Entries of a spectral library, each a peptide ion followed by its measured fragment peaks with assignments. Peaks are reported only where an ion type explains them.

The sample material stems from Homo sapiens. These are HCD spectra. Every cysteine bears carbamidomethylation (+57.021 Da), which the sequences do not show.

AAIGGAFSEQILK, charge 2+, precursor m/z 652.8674
101.072	4 imm Q
102.055	2 imm E
115.087	16 a2
120.081	27 imm F
129.102	9 y1-H2O
130.086	8 y1-NH3
143.082	18 b2
143.118	4 internal IG-CO
147.113	18 y1
171.113	10 internal IG
186.088	3 internal GGA
228.134	4 internal IGG
235.108	4 internal FS
242.150	8 internal QI
256.166	4 b3
260.197	10 y2
342.214	2 a5
345.141	4 internal SEQ
370.209	3 b5
373.282	7 y3
501.341	4 y4
630.383	5 y5
717.413	33 y6
864.483	32 y7
935.518	13 y8
992.541	30 y9
1032.534	3 y10-NH3
1049.562	100 y10
1162.646	9 y11
Assignment confidence: high